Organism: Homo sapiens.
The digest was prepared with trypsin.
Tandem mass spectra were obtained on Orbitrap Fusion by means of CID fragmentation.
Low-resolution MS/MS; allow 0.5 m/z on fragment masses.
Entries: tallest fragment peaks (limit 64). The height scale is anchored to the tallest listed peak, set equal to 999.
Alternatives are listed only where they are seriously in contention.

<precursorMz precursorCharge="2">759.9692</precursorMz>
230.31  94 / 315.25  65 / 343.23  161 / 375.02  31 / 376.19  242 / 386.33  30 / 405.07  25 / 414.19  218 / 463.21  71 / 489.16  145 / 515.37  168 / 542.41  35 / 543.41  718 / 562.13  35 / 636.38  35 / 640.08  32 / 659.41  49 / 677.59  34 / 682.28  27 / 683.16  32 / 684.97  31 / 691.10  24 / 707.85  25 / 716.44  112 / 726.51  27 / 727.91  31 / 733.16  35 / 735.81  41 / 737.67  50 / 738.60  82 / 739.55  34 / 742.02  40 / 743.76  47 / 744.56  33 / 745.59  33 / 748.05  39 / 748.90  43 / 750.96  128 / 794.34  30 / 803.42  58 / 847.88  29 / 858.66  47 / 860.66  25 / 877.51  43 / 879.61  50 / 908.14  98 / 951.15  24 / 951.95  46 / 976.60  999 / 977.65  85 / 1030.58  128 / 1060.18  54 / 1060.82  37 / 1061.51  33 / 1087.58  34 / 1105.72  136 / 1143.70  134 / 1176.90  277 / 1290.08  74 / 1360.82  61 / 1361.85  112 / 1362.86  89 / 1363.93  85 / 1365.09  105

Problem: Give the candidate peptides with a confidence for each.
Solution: [TMT6plex]-LAEPYGK[Acetyl]IK[TMT6plex] (prob. 0.99)

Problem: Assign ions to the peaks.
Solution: a1 at 315.25, b1 at 343.23, y1 at 376.19, a2 at 386.33, b2 at 414.19, y2 or y6^2 at 489.16, a3 at 515.37, b3 at 543.41, y3 at 659.41, y4 at 716.44, precursor-H2O^2 at 750.96, b5 at 803.42, b6 at 860.66, y5 at 879.61, y6 at 976.60, y6 13C at 977.65, b7 at 1030.58, y7-H2O at 1087.58, y7 at 1105.72, b8 at 1143.70, y8 at 1176.90

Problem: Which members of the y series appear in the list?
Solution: y1, y3, y4, y5, y6, y7 and y8.